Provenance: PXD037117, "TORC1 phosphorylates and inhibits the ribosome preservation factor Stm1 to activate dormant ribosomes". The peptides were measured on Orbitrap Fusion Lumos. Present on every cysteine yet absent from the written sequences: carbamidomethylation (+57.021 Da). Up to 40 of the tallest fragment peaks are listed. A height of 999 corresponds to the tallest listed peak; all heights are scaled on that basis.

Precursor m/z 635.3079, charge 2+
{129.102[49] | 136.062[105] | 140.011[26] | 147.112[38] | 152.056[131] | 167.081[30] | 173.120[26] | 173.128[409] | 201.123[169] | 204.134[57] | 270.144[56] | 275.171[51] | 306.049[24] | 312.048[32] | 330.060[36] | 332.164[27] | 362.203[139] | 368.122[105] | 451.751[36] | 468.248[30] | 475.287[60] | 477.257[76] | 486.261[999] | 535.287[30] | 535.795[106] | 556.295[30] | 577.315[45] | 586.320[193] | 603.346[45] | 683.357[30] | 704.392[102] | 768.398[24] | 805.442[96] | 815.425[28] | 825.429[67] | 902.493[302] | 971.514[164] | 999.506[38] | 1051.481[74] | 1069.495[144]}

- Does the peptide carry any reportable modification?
  Yes, list phosphorylation on S3.

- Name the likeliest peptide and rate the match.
  TVS[+79.9663]PTTQISAGK, probability 0.99

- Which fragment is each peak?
  486.26 -> y10-H3PO4^2, 173.13 -> a2, 902.49 -> y9, 586.32 -> precursor-H3PO4^2, 201.12 -> b2, 971.51 -> y10-H3PO4, 1069.50 -> y10, 362.20 -> y4, 535.80 -> y11-H3PO4^2, 368.12 -> b3, 704.39 -> y7, 805.44 -> y8, 1051.48 -> y10-H2O, 475.29 -> y5, 204.13 -> y2, 270.14 -> b3-H3PO4, 275.17 -> y3, 129.10 -> y1-H2O, 603.35 -> y6, 147.11 -> y1, 451.75 -> y9^2, 468.25 -> b5-H3PO4

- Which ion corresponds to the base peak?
  m/z 486.261 is y10-H3PO4^2: the last 10 residues (SPTTQISAGK), charge 2+ after loss of phosphoric acid.